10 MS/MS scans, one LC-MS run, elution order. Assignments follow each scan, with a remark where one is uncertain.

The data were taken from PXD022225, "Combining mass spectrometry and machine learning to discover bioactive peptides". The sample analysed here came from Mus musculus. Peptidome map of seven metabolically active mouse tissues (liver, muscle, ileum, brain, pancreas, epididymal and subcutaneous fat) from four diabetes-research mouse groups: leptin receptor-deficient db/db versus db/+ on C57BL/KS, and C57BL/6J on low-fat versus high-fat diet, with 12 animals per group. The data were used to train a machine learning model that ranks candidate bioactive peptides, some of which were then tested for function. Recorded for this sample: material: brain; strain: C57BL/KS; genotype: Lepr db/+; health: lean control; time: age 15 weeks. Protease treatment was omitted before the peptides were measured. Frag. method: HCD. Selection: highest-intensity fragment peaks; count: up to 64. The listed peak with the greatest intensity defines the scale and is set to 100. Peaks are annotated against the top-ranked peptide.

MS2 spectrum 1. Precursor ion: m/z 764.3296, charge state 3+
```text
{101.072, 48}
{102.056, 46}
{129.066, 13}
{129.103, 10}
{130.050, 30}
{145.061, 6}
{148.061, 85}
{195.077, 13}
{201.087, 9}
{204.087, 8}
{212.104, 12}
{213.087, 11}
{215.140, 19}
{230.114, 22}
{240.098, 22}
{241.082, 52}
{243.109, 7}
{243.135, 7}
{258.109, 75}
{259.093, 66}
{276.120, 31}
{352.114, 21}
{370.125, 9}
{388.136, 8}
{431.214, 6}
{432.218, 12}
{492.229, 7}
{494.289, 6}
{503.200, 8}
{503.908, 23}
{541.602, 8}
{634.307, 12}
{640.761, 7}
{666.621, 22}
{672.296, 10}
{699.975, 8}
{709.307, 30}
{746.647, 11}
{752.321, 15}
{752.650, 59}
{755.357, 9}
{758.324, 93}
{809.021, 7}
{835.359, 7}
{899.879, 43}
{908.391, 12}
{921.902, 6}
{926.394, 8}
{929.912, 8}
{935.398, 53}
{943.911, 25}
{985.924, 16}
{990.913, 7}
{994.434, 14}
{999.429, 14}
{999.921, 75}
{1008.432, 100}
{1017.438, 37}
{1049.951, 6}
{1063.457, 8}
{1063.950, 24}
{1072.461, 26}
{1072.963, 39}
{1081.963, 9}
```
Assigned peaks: 148.061 [y1] | 276.120 [y2] | 1017.438 [y16^2+] | 1081.963 [y17^2+] | 258.109 [b2] | 908.391 [b14^2+] | 943.911 [b15^2+] | 1008.432 [b16^2+] | 1072.461 [b17^2+] | 130.050 [y1-H2O] | 259.093 [y2-NH3] | 388.136 [y3-NH3] | 1072.963 [y17-H2O^2+] | 240.098 [b2-H2O] | 241.082 [b2-NH3] | 835.359 [b13-NH3^2+] | 899.879 [b14-NH3^2+] | 935.398 [b15-NH3^2+] | 999.429 [b16-H2O^2+] | 999.921 [b16-NH3^2+] | 1063.457 [b17-H2O^2+] | 1063.950 [b17-NH3^2+] | 101.072 [a1] | 230.114 [a2] | 758.324 [precursor-H2O^3+] | 201.087 [internal-EA] | 102.056 [E immonium]
Candidate peptides:
1) QETQQERENEREEEAEQE [90%]
Neutral mass: 2289.967 Da
Residues whose order the peaks leave open: T3-E14

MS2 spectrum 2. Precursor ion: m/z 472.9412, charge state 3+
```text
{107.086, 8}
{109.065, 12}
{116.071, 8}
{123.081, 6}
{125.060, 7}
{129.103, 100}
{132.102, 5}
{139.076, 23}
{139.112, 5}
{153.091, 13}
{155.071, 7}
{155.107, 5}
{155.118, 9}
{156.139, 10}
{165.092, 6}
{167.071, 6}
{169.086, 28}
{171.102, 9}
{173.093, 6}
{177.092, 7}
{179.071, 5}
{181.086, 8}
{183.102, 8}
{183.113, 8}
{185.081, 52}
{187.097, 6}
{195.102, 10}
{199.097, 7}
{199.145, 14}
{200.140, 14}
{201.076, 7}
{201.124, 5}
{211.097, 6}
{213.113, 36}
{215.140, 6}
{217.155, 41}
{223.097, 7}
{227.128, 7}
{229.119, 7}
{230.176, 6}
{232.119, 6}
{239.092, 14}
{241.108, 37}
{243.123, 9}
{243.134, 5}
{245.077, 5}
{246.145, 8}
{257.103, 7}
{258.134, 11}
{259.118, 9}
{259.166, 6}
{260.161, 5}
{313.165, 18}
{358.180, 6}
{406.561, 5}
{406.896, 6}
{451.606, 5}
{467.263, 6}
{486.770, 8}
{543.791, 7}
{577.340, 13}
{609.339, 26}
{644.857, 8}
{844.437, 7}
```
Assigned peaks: 132.102 [y1] | 246.145 [y2] | 609.339 [y11^2+] | 406.561 [y11^3+] | 644.857 [y12^2+] | 200.140 [b2] | 229.119 [y2-NH3] | 577.340 [y11-CH4SO^2+] | 183.113 [b2-NH3] | 451.606 [precursor-CH4SO^3+] | 467.263 [precursor-NH3^3+] | 406.896 [y11^3+ isotope]
Candidate peptides:
1) KAPSGRM[Oxidation]SVLKNL [90%]
Neutral mass: 1415.802 Da
Residues whose order the peaks leave open: P3-K11

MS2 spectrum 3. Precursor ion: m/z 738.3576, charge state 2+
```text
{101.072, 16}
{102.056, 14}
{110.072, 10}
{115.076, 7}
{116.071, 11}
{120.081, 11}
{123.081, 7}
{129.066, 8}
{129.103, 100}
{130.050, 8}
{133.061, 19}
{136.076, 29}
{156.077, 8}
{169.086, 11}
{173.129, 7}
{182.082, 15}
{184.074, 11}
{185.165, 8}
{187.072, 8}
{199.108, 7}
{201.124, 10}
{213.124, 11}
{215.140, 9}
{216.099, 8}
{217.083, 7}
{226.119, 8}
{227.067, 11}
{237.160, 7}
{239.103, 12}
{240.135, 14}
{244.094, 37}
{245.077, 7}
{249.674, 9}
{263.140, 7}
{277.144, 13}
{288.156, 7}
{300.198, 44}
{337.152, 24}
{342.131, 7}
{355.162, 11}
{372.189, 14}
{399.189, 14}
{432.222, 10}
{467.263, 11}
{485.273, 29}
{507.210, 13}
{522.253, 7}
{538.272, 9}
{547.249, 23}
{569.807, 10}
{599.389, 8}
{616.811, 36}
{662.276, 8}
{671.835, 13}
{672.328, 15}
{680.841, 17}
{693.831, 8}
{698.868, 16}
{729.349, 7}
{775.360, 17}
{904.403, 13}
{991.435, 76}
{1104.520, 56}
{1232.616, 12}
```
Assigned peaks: 432.222 [y4] | 547.249 [y5] | 662.276 [y6] | 775.360 [y7] | 904.403 [y8] | 991.435 [y9] | 1104.520 [y10] | 1232.616 [y11] | 616.811 [y11^2+] | 680.841 [y12^2+] | 244.094 [b2] | 372.189 [b3] | 485.273 [b4] | 693.831 [b12^2+] | 187.072 [y2-H2O] | 671.835 [y12-H2O^2+] | 672.328 [y12-NH3^2+] | 227.067 [b2-NH3] | 355.162 [b3-NH3] | 467.263 [b4-H2O] | 216.099 [a2] | 729.349 [precursor-H2O^2+] | 173.129 [internal-LS-CO] | 201.124 [internal-LS] | 217.083 [internal-SE] | 101.072 [Q immonium] | 102.056 [E immonium]
Candidate peptides:
1) DQKLSELDDRADA [99%]
Neutral mass: 1474.701 Da
Residues whose order the peaks leave open: R10-D12

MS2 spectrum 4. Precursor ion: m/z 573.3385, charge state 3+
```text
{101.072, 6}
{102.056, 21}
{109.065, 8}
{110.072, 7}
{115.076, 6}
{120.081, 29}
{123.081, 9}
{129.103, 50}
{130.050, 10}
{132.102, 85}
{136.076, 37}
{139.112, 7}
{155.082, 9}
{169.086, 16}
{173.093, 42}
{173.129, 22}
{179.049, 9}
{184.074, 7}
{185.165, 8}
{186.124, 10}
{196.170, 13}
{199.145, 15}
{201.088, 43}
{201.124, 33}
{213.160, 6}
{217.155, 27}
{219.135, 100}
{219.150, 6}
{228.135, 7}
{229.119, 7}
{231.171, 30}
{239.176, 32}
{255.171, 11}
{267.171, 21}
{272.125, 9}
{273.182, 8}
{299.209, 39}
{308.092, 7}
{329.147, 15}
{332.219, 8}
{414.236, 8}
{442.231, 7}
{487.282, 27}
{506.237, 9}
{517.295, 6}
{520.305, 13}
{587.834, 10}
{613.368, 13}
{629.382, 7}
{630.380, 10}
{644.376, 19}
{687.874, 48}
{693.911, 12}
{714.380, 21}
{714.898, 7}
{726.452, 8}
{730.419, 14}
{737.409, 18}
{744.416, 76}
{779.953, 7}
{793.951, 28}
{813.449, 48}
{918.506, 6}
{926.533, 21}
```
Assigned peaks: 132.102 [y1] | 231.171 [y2] | 201.088 [b2] | 272.125 [b3] | 329.147 [b4] | 687.874 [b12^2+] | 744.416 [b13^2+] | 793.951 [b14^2+] | 213.160 [y2-H2O] | 173.093 [a2] | 299.209 [internal-GKL] | 102.056 [E immonium] | 136.076 [Y immonium]
Candidate peptides:
1) AEAGKLYRKDLEIVL [90%]
Neutral mass: 1716.994 Da
Residues whose order the peaks leave open: A1-E2, K5-E12

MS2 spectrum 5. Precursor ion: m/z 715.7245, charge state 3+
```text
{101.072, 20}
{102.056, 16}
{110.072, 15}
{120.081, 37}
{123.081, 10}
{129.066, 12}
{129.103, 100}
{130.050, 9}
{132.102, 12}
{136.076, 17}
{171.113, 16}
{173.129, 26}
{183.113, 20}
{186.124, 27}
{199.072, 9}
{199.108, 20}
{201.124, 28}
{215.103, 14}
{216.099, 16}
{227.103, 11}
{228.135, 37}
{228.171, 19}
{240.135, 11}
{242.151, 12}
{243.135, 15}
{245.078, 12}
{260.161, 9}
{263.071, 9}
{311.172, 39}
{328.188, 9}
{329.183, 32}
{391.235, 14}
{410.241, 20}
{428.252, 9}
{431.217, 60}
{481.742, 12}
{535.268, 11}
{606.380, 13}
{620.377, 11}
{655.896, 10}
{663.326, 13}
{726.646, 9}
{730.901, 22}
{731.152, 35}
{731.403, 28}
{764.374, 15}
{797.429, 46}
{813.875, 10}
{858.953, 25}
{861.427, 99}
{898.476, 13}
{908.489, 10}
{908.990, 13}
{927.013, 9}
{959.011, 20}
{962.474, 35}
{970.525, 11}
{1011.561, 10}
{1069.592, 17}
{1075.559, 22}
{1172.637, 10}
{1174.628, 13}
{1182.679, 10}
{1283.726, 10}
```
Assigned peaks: no ion series assigned
Candidate peptides: not identified
Neutral mass: 2144.152 Da

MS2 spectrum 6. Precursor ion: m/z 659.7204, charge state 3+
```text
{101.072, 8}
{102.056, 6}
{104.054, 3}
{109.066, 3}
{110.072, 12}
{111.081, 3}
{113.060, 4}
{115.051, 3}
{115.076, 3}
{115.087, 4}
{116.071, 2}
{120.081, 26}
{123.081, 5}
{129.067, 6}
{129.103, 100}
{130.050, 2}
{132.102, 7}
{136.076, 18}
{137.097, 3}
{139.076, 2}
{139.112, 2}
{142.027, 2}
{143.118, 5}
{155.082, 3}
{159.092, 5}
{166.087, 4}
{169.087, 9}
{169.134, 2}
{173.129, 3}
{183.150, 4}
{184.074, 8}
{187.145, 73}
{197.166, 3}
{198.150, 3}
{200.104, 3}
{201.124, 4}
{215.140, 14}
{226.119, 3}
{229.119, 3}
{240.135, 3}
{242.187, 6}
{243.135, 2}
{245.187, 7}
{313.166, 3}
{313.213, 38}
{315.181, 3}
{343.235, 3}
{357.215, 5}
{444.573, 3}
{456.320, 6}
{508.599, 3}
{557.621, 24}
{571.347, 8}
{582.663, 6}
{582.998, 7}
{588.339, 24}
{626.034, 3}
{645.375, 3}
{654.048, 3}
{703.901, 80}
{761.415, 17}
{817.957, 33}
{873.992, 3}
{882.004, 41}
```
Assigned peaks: 132.102 [y1] | 703.901 [y13^2+] | 761.415 [y14^2+] | 817.957 [y15^2+] | 882.004 [y16^2+] | 588.339 [y16^3+] | 626.034 [y17^3+] | 215.140 [b2] | 343.235 [b3] | 456.320 [b4] | 571.347 [b5] | 873.992 [b16^2+] | 187.145 [a2] | 654.048 [precursor-NH3^3+] | 201.124 [internal-LD-CO] | 229.119 [internal-LD] | 242.187 [internal-LK] | 315.181 [internal-TGR] | 357.215 [internal-KLD] | 120.081 [F immonium]
Candidate peptides:
1) TLKLDPITGRSRGFGFVL [90%]
Neutral mass: 1976.139 Da
Residues whose order the peaks leave open: P6-F16

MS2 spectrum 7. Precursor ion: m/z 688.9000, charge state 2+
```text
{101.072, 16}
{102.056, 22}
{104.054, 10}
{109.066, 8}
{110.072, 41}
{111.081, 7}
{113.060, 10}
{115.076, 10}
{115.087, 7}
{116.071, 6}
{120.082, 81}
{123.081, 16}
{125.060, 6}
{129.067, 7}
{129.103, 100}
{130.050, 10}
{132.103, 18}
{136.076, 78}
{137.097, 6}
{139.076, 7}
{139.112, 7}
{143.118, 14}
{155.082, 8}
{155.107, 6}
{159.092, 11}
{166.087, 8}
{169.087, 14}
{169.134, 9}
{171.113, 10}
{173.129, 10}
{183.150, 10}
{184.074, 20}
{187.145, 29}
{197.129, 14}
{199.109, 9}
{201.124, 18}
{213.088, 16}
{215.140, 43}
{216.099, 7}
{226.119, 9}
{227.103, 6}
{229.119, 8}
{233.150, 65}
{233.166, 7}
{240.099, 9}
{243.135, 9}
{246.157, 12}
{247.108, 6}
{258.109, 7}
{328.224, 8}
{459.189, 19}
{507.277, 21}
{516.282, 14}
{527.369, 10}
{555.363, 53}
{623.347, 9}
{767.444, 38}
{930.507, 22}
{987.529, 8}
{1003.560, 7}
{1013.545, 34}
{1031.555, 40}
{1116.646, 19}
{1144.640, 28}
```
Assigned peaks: 132.103 [y1] | 233.150 [y2] | 555.363 [b5] | 767.444 [b7] | 930.507 [b8] | 1031.555 [b9] | 516.282 [b9^2+] | 1144.640 [b10] | 623.347 [b11^2+] | 215.140 [y2-H2O] | 328.224 [y3-H2O] | 1013.545 [b9-H2O] | 507.277 [b9-H2O^2+] | 527.369 [a5] | 1003.560 [a9] | 1116.646 [a10] | 136.076 [Y immonium]
Candidate peptides:
1) RLTALPDYTLTL [98%]
Neutral mass: 1375.785 Da
Residues whose order the peaks leave open: R1-L5, P6-D7

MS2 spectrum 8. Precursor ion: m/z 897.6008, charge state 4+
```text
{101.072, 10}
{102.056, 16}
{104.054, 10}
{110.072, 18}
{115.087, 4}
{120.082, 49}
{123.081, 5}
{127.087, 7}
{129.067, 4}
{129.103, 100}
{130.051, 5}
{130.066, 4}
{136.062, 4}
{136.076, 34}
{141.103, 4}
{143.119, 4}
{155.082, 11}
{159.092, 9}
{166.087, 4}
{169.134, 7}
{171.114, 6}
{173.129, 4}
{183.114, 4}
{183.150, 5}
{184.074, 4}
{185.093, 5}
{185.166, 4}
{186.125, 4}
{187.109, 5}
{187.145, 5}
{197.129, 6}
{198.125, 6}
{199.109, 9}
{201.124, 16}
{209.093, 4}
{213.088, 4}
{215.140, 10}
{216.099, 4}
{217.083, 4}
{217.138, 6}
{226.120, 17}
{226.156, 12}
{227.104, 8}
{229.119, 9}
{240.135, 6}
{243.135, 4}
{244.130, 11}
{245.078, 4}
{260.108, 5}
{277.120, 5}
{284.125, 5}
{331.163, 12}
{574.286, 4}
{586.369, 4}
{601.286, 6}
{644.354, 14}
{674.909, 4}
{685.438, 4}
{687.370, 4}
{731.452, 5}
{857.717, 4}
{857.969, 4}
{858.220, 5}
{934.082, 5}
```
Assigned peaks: no ion series assigned
Candidate peptides: no reliable match
Neutral mass: 3586.374 Da

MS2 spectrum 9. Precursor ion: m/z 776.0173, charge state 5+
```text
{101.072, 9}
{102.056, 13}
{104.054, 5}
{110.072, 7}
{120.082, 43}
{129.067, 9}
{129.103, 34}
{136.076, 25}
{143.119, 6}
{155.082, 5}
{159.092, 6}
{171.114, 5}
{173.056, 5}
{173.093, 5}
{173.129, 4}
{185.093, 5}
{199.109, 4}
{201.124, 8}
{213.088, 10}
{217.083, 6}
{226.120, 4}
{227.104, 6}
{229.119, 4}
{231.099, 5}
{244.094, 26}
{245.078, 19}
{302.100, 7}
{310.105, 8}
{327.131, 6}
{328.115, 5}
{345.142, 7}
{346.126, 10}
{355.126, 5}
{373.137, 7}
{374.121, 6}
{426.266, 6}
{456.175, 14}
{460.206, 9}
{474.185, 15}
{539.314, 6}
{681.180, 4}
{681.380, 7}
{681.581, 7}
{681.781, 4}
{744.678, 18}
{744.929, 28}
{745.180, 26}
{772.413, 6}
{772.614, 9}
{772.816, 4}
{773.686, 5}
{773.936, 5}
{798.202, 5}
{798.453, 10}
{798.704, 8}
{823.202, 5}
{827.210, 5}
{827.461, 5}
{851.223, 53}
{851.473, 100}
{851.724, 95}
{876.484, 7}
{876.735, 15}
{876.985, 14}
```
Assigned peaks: no ion series assigned
Candidate peptides: no confident match
Neutral mass: 3875.050 Da

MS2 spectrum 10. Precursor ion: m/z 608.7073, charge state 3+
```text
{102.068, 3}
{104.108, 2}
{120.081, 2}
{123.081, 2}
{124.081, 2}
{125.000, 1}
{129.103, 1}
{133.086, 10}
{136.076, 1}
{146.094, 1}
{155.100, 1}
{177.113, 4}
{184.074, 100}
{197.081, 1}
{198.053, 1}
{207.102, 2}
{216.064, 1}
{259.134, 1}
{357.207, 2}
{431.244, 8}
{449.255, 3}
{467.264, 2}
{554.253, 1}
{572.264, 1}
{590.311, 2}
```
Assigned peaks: no ion series assigned
Candidate peptides: unidentified
Neutral mass: 1823.100 Da